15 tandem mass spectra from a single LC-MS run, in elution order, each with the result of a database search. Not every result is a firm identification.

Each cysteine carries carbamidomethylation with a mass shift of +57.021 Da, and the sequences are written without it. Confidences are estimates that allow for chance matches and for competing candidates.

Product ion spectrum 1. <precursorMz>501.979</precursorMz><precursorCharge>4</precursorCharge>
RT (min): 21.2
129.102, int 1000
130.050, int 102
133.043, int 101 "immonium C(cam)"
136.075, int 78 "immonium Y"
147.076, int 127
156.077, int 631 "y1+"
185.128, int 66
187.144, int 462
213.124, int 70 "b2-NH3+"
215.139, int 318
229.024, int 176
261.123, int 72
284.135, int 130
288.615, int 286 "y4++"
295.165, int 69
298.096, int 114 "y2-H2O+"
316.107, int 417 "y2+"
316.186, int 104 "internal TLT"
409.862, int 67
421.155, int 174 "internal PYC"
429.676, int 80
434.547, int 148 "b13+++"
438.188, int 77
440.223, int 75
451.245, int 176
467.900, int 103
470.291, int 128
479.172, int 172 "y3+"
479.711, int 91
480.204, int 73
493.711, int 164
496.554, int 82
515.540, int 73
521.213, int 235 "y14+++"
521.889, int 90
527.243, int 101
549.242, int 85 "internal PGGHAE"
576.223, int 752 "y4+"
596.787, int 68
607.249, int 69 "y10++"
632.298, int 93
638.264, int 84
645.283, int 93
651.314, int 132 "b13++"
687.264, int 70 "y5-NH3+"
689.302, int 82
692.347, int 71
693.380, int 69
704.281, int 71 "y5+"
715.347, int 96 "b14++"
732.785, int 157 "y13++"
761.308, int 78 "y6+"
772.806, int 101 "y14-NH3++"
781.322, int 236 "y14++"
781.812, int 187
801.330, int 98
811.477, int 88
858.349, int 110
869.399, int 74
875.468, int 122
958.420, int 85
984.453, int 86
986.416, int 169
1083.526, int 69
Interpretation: KTLTPGGHAEHDGQPYCH (99%)
Intensity explained: 44%; From protein: Cysteine-rich protein 2 (CRIP2, P52943); Order not shown by the fragments: K1-T4, G6-H8, A9-D12

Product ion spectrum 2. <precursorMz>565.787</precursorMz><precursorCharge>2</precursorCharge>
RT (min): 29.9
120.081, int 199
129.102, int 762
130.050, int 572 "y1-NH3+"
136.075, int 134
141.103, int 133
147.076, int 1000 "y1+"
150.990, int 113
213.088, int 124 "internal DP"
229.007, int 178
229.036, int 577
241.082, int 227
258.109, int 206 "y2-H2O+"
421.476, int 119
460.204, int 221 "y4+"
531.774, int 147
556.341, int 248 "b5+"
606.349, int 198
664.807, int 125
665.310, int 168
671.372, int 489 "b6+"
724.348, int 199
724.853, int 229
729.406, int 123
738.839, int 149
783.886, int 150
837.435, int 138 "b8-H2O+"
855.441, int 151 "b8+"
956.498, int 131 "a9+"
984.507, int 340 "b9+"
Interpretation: KSVQIDPSEQ (90%)
Intensity explained: 48%; Order not shown by the fragments: K1-I5, P7-S8

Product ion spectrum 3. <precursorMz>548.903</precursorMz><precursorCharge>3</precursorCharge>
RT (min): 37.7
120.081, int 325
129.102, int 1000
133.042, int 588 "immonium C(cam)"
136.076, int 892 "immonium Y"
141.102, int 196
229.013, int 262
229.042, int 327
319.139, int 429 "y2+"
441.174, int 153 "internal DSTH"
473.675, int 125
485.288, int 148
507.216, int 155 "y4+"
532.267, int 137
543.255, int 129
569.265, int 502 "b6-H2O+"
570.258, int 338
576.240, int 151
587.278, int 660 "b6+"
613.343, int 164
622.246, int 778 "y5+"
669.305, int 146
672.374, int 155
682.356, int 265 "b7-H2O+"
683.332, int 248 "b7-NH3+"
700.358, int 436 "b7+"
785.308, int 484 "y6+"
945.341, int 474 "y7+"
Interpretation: KNADGTICYDSTHY (90%)
Intensity explained: 63%; From protein: Aldo-keto reductase family 1 member A1 (AKR1A1, P14550); Order not shown by the fragments: K1-T6, S11-T12, H13-Y14

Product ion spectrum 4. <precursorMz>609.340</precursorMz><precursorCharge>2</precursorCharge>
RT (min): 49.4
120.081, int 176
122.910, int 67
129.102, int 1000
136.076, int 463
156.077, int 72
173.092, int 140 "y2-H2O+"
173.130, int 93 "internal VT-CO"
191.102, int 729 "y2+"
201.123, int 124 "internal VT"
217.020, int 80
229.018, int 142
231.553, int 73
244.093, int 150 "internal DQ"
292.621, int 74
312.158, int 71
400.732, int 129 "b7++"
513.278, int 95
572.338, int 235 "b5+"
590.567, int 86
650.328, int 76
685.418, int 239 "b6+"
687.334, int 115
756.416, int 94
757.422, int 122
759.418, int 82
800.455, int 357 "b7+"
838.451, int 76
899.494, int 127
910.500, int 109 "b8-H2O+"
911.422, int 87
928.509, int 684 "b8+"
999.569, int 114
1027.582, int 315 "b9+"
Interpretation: KITTQLDQVTA (99%)
Intensity explained: 50%; From protein: Early endosome antigen 1 (EEA1, Q15075); Order not shown by the fragments: K1-Q5, T10-A11

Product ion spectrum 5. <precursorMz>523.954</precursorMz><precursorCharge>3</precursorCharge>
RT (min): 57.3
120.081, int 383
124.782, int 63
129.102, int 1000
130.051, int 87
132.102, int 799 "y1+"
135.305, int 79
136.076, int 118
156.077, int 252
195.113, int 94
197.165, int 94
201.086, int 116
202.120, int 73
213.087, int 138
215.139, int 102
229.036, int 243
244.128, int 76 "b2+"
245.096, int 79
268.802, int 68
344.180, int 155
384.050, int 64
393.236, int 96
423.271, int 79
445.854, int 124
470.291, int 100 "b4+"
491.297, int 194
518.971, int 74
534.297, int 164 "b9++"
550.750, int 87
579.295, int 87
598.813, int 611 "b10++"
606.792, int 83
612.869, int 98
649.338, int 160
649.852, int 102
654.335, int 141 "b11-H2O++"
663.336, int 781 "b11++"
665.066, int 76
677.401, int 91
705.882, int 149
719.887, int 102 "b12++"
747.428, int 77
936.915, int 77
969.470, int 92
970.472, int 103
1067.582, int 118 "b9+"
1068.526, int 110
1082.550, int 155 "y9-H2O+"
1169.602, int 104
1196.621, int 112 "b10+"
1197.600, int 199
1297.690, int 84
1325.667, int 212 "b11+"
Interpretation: KDIIRQPSEEEII (99%)
Intensity explained: 38%; From protein: Astrocytic phosphoprotein PEA-15 (PEA15, Q15121); Order not shown by the fragments: K1-D2, R5-E9

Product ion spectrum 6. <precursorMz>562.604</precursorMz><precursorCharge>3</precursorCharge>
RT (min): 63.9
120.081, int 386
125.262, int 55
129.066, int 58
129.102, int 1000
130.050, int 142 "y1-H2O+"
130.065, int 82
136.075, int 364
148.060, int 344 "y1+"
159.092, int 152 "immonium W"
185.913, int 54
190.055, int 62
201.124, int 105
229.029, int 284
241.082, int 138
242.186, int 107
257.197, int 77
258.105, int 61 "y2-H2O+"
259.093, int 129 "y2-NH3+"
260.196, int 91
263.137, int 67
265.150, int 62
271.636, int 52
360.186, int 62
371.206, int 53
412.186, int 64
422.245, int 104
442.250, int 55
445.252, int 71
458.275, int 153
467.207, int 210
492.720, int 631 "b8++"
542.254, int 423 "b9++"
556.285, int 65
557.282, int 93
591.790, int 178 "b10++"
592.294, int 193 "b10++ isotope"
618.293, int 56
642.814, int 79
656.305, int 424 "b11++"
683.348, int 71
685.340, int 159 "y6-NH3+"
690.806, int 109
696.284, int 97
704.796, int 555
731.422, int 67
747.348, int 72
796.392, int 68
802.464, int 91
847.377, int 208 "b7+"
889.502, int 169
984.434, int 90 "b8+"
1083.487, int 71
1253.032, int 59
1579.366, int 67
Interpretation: KGCWDSIHVVEVQE (90%)
Intensity explained: 36%; From protein: F-actin-capping protein subunit beta (CAPZB, P47756); Order not shown by the fragments: K1-I7, V12-Q13

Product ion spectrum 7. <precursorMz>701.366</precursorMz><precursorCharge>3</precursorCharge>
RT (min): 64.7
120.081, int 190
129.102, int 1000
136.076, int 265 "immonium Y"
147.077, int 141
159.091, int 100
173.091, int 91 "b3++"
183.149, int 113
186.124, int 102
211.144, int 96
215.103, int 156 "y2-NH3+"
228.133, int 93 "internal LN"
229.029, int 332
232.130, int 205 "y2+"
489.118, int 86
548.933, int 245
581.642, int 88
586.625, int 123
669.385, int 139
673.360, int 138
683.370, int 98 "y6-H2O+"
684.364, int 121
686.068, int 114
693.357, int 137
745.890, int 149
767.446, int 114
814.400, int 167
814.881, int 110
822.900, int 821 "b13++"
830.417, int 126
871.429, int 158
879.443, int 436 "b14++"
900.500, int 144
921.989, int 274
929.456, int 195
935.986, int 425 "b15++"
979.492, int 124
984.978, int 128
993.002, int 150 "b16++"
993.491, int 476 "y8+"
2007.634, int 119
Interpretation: KSEMARHLREYQDLLNV (90%)
Intensity explained: 39%; From protein: Alpha-internexin (INA, Q16352); Order not shown by the fragments: K1-E3, M4-R9, E10-D13

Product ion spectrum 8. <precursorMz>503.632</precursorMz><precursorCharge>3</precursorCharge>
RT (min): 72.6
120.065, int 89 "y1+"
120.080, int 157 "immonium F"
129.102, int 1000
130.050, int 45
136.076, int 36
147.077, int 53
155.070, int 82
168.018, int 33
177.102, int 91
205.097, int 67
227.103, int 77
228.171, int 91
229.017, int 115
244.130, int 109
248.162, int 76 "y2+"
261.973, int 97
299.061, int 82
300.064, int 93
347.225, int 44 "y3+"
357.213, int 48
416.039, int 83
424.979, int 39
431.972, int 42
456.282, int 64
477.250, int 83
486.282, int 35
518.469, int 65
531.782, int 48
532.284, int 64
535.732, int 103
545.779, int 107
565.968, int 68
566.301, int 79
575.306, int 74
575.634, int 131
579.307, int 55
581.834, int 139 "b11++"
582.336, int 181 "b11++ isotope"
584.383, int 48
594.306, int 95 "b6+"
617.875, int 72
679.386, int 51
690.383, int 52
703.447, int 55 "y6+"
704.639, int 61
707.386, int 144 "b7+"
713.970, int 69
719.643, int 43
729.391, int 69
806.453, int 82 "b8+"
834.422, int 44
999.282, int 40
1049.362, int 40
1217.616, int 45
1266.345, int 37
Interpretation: KGFGFGLVKLDVKT (90%)
Intensity explained: 21%; From protein: Non-selective voltage-gated ion channel VDAC2 (VDAC2, P45880); Order not shown by the fragments: K1-G6, K9-D11

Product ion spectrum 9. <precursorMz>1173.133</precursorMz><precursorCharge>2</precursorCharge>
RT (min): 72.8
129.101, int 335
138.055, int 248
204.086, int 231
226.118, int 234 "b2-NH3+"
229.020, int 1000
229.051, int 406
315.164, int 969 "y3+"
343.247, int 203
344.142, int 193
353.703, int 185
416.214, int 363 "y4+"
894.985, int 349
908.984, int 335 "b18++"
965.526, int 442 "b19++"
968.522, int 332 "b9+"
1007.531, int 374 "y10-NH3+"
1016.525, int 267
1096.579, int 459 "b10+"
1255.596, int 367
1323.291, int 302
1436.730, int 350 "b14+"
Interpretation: KNLRVNAGDQPGADLGPLITPQA (90%)
Intensity explained: 49%; From protein: Methylmalonate-semialdehyde/malonate-semialdehyde dehydrogenase [acylating], mitochondrial (ALDH6A1, Q02252); Order not shown by the fragments: K1-D9, P11-D14, L15-L18, P21-A23

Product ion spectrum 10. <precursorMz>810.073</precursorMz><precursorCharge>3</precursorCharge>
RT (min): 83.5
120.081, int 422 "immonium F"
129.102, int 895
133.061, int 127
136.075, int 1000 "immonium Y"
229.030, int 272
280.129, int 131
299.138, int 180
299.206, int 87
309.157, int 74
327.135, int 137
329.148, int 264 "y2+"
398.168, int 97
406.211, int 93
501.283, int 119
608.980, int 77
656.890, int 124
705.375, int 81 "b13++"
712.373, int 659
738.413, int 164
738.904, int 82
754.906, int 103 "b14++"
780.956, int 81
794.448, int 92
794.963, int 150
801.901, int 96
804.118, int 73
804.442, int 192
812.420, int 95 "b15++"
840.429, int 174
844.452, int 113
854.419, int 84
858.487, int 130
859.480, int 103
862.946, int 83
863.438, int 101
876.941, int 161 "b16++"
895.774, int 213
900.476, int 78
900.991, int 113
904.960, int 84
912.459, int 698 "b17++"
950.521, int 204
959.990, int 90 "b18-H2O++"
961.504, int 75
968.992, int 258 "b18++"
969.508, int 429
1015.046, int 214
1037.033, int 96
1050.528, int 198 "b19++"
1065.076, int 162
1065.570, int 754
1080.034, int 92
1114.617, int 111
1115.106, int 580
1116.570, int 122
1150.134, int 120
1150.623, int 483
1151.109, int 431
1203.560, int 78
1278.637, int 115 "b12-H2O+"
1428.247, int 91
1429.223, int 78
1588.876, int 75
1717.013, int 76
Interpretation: KGPAPRETKDTDIVDEAIYYF (90%)
Intensity explained: 27%; From protein: Actin-related protein 2/3 complex subunit 3 (ARPC3, O15145); Order not shown by the fragments: K1-I13, Y20-F21
Apparently also in the isolation window: KAVTEVLARTIEYLQPNPASRA/3 at m/z 809.78, with b3+ 299.206, y7+ 712.373, y8+ 840.429, y10+ 1116.570

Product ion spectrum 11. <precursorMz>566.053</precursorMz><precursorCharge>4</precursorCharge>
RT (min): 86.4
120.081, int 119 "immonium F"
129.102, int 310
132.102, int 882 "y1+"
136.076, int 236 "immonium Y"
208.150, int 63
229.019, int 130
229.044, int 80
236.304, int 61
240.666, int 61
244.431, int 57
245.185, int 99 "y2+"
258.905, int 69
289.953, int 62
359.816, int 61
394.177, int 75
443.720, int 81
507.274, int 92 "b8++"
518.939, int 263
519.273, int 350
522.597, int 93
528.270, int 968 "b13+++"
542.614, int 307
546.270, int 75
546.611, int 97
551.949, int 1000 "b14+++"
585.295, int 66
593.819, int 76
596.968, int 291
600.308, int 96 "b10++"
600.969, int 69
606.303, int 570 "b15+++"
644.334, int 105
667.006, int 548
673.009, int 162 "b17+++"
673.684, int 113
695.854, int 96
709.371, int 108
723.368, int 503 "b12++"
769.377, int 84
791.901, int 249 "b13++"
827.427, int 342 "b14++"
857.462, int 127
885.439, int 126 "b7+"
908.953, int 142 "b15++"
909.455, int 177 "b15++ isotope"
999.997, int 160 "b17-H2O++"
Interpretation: KEREENVKADVFHAYLSLL (99%)
Intensity explained: 60%; From protein: Cullin-associated NEDD8-dissociated protein 1 (CAND1, Q86VP6); Order not shown by the fragments: K1-V7, A9-D10, V11-F12, L16-S17

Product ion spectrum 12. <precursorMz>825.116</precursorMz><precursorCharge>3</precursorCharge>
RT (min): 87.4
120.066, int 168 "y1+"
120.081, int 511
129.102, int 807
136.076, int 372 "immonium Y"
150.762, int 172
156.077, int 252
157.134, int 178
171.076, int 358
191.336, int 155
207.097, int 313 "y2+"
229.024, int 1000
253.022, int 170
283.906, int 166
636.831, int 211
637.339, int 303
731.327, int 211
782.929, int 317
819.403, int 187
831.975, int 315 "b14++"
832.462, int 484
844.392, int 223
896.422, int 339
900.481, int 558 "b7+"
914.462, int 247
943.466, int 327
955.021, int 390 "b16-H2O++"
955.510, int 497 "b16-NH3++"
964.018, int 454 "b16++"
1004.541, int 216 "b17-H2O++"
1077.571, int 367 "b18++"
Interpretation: KTILEWEPKPVNQVYTVQIST (90%)
Intensity explained: 36%; From protein: Tissue factor (F3, P13726); Order not shown by the fragments: K1-E7, P8-V14, Y15-T16, V17-Q18

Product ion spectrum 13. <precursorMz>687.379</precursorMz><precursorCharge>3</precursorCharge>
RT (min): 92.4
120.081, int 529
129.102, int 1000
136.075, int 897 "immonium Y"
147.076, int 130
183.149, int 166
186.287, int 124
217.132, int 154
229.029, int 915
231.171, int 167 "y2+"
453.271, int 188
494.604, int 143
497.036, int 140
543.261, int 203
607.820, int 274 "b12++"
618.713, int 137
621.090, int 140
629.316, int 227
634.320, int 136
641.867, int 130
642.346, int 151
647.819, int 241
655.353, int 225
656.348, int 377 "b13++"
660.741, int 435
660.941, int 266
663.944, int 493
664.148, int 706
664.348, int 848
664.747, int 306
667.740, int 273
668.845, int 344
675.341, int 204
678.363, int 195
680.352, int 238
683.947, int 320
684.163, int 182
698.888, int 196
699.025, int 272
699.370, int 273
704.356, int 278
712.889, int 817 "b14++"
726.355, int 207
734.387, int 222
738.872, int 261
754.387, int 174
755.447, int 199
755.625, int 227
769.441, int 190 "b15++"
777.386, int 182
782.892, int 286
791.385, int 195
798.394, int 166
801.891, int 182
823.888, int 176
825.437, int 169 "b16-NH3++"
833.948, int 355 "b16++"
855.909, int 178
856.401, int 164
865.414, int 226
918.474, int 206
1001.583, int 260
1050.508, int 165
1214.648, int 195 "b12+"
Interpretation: KLSITKQDDGGAPILEYIV (90%)
Intensity explained: 19%; From protein: Neural cell adhesion molecule 2 (NCAM2, O15394); Order not shown by the fragments: K1-A12, I18-V19

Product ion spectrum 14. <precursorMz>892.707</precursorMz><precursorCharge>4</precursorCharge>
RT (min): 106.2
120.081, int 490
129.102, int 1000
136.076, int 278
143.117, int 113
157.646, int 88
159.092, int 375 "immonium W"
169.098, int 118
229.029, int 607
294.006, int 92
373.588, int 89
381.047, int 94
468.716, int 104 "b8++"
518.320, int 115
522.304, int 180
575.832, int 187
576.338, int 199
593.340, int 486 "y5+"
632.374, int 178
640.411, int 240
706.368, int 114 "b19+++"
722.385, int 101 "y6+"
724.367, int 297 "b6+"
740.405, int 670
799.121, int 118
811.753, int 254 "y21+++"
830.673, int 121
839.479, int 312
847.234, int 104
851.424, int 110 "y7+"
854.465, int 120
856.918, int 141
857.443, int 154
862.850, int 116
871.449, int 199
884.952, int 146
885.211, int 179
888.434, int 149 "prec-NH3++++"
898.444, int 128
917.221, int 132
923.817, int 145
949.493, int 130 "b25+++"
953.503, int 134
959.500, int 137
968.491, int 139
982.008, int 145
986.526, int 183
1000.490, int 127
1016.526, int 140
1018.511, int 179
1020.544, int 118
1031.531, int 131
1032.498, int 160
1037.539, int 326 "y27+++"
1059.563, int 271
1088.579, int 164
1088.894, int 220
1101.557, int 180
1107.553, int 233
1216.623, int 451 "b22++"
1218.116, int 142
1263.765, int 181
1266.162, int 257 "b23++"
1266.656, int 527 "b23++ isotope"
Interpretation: KLESEHPDQAQAILSRLAEISDVWEEMKTTL (90%)
Intensity explained: 27%; From protein: Spectrin beta chain, non-erythrocytic 1 (SPTBN1, Q01082); Order not shown by the fragments: K1-S4, E5-H6, P7-D8, Q9-A10, Q11-E19, I20-D22, M27-L31

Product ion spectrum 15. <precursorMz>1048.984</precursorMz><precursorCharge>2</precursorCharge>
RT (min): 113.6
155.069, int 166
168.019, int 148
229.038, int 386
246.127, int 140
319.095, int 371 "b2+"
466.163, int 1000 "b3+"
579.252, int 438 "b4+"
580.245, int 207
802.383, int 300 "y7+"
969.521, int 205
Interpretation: [Acetyl]-M[Oxidation]EFLLGNPFSTPVGQCLE (60%)

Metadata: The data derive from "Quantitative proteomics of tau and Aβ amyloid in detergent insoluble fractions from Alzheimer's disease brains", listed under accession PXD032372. The sample comes from Homo sapiens. Conditions of this sample: material: frontal cortex; clinical group: Alzheimer's disease. Enzymatic digestion was performed using Lys-N. Measured on Orbitrap Eclipse (HCD).